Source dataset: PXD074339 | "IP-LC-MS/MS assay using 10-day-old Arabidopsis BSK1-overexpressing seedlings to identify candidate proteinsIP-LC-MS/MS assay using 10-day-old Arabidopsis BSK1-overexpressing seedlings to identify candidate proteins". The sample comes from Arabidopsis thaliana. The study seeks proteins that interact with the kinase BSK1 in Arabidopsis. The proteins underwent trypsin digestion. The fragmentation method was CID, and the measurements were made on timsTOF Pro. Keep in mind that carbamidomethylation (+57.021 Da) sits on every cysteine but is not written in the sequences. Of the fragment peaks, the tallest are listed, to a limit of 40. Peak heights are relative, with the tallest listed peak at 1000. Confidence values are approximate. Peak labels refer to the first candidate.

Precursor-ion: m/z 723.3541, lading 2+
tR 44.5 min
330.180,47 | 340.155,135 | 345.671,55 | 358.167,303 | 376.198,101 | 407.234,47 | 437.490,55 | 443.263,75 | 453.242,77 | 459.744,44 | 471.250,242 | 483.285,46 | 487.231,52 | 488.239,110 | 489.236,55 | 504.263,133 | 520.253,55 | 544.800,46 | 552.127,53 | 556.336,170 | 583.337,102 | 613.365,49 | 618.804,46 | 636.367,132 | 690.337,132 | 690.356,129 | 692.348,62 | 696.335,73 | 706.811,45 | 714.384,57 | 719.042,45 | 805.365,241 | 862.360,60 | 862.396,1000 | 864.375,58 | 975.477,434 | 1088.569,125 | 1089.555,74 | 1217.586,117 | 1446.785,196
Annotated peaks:
mz,ion
376.198,y(4)
504.263,y(5) +Q
690.337,y(6) +W
345.671,y(6)++
805.365,y(7) +D
862.396,y(8) +G
975.477,y(9) +L
488.239,y(9)++
1088.569,y(10) +L
1217.586,y(11) +E
358.167,b(3) +EVE
471.250,b(4) +L
487.231,y(5)-NH3
340.155,b(3)-H2O
453.242,b(4)-H2O
Sequence: EVELLGDWQSGGR (0.99)
Chemical formula: C62H96N18O22
Precursor mass error: -0.7 ppm
Precursor neutral mass: 1444.694 Da